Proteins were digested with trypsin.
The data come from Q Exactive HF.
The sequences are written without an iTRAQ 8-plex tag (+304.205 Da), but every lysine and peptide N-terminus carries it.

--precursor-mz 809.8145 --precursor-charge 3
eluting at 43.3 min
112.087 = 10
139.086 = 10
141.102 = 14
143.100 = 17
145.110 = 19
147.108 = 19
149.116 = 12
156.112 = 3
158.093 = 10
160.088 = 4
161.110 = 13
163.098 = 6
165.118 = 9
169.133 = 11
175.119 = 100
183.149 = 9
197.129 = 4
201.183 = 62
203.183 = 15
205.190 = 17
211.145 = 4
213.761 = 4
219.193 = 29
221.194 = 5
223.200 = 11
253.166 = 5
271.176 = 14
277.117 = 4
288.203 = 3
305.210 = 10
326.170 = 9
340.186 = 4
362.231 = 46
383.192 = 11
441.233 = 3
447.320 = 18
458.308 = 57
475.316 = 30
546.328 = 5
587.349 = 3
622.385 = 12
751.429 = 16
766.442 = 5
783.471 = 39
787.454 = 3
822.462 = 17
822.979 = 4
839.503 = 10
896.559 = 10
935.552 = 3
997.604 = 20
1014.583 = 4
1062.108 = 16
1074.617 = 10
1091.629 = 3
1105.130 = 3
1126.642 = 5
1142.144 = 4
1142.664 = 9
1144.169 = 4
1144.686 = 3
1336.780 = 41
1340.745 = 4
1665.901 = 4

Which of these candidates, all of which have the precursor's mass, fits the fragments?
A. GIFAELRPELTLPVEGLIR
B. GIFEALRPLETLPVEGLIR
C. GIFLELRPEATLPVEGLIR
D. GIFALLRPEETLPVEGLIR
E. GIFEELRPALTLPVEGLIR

B, sequence GIFEALRPLETLPVEGLIR. b and y ions matched: 16 for A, 18 for B, 12 for C, 13 for D and 13 for E.

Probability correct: 99%
Peak assignments: [(112.087, "R-NH3 immonium"), (158.093, "y1-NH3"), (169.133, "internal-PV-CO"), (175.119, "y1"), (183.149, "internal-PL-CO"), (197.129, "internal-PV"), (211.145, "internal-PL"), (271.176, "y2-NH3"), (277.117, "internal-FE"), (288.203, "y2"), (305.210, "tag ion"), (326.170, "internal-PVE"), (340.186, "internal-PLE"), (362.231, "b1"), (383.192, "internal-PVEG"), (441.233, "internal-PLET"), (447.320, "a2"), (458.308, "y4"), (475.316, "b2"), (546.328, "b7²⁺"), (587.349, "y5"), (622.385, "b3"), (751.429, "b4"), (766.442, "b11²⁺"), (783.471, "y7"), (822.462, "b5"), (822.979, "b12²⁺"), (896.559, "y8"), (935.552, "b6"), (997.604, "y9"), (1062.108, "b17-NH3²⁺"), (1074.617, "b7-NH3"), (1126.642, "y10"), (1336.780, "y12")]